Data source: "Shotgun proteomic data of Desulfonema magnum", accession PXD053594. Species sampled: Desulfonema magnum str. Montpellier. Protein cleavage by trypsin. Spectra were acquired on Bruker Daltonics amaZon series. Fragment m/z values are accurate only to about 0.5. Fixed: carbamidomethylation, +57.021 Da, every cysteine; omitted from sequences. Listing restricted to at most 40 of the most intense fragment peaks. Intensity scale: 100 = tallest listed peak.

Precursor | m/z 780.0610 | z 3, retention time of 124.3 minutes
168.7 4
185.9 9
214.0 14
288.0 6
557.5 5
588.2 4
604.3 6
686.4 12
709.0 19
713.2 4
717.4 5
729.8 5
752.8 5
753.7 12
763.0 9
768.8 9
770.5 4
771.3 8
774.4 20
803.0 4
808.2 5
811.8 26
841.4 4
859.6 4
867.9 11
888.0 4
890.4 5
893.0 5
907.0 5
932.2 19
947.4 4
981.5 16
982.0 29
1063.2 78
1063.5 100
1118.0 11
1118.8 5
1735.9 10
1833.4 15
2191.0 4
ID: NVYVQIYSGLLETSTSEHAAR, 0.90
Modified residues: none
Calculated monoisotopic mass: 2337.1601 Da
Error: +0.5 ppm
Bond coverage: 8 of 20
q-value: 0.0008
Taxon: Desulfonema magnum
Precursor neutral mass: 2337.161 Da
Interpreted peaks:
168.7 4 unassigned
185.9 9 a2
214.0 14 b2
288.0 6 unassigned
557.5 5 unassigned
588.2 4 unassigned
604.3 6 b5
686.4 12 y13^2+
709.0 19 y19^3+
713.2 4 unassigned
717.4 5 b6
729.8 5 y14^2+
752.8 5 unassigned
753.7 12 unassigned
763.0 9 unassigned
768.8 9 unassigned
770.5 4 unassigned
771.3 8 y7
774.4 20 precursor-18^3+
803.0 4 unassigned
808.2 5 unassigned
811.8 26 y15^2+
841.4 4 y8-17
859.6 4 unassigned
867.9 11 y16^2+
888.0 4 unassigned
890.4 5 unassigned
893.0 5 unassigned
907.0 5 unassigned
932.2 19 y17^2+
947.4 4 unassigned
981.5 16 y18^2+
982.0 29 unassigned
1063.2 78 unassigned
1063.5 100 y19^2+
1118.0 11 unassigned
1118.8 5 unassigned
1735.9 10 unassigned
1833.4 15 unassigned
2191.0 4 unassigned